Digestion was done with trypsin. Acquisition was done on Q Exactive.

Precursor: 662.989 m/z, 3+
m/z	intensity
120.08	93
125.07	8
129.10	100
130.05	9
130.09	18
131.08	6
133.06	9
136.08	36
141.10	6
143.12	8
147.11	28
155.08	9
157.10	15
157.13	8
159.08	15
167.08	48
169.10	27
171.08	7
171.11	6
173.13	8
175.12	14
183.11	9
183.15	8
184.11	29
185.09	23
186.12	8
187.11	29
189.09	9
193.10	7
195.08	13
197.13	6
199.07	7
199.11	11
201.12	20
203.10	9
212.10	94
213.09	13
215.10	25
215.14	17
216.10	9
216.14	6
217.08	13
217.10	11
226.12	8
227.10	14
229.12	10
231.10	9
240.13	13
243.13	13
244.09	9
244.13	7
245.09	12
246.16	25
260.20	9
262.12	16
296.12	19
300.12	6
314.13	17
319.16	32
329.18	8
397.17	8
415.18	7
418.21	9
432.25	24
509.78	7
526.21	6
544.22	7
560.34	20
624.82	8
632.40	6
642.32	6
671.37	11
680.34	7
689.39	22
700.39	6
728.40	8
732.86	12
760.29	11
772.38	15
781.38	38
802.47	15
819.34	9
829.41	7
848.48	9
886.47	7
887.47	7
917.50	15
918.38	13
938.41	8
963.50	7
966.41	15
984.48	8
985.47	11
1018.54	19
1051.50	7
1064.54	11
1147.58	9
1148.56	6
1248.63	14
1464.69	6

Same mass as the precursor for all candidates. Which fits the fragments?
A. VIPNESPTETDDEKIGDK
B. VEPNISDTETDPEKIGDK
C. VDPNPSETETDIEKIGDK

Option C. Tally of matched b and y ions: 5 for A, 6 for B and 16 for C.

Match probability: 0.99
Matched peaks: 129.10 is y1-H2O, 781.38 is y14++, 319.16 is y3, 187.11 is a2, 147.11 is y1, 215.10 is b2, 432.25 is y4, 689.39 is y6, 560.34 is y5, 1018.54 is y9, 296.12 is internal-PSE-H2O, 130.09 is y1-NH3, 314.13 is internal-PSE, 917.50 is y8, 802.47 is y7, 772.38 is y14-H2O++, 1248.63 is y11, 732.86 is y13++, 671.37 is y6-H2O, 1147.58 is y10, 624.82 is y11++, 509.78 is y9++, 415.18 is internal-PSET, 680.34 is y12-H2O++, 244.13 is y2-H2O, 1464.69 is y13